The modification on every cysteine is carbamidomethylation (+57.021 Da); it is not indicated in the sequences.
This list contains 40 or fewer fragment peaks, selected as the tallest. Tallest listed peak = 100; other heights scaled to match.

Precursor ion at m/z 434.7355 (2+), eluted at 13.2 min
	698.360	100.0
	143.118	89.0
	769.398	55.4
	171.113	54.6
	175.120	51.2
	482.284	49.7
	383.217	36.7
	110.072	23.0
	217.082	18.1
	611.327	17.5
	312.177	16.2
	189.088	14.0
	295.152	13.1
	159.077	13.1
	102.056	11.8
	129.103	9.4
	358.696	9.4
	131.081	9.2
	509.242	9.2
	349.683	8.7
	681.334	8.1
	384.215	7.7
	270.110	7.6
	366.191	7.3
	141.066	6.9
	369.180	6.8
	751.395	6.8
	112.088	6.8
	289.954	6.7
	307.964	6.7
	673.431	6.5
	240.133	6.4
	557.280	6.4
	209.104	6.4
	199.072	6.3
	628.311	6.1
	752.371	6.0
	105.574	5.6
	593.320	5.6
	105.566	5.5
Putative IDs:
1. VASEVAHR (confidence 0.99)
Modifications: none
Formula: C36H61N13O12
Theoretical neutral mass: 867.4563 Da
Precursor error: +0.2 ppm
Backbone bonds with an ion: 7 of 7
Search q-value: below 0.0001
Precursor neutral mass: 867.456 Da
Fragment ions:
	698.360	100.0 "y6"
	143.118	89.0 "a2"
	769.398	55.4 "y7"
	171.113	54.6 "b2"
	175.120	51.2 "y1"
	482.284	49.7 "y4"
	383.217	36.7 "y3"
	110.072	23.0 "imm. H"
	217.082	18.1 "internal-SE"
	611.327	17.5 "y5"
	312.177	16.2 "y2"
	189.088	14.0 "internal-SE-CO"
	295.152	13.1 "y2-NH3"
	159.077	13.1 "internal-AS"
	102.056	11.8 "imm. E"
	129.103	9.4 "?"
	358.696	9.4 "?"
	131.081	9.2 "internal-AS-CO"
	509.242	9.2 "?"
	349.683	8.7 "y6++"
	681.334	8.1 "y6-NH3"
	384.215	7.7 "?"
	270.110	7.6 "?"
	366.191	7.3 "y3-NH3"
	141.066	6.9 "internal-AS-H2O"
	369.180	6.8 "b4-H2O"
	751.395	6.8 "?"
	112.088	6.8 "imm. R-NH3"
	289.954	6.7 "?"
	307.964	6.7 "?"
	673.431	6.5 "?"
	240.133	6.4 "b3-H2O"
	557.280	6.4 "?"
	209.104	6.4 "internal-AH"
	199.072	6.3 "internal-SE-H2O"
	628.311	6.1 "?"
	752.371	6.0 "y7-NH3"
	105.574	5.6 "?"
	593.320	5.6 "y5-H2O"
	105.566	5.5 "?"

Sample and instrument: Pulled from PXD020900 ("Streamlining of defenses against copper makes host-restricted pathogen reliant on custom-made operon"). Species sampled: Bordetella bronchiseptica. Sample conditions: material: cells; medium: Stainer-Scholte medium. Proteins were cut into peptides with trypsin. Spectra were acquired on Q Exactive.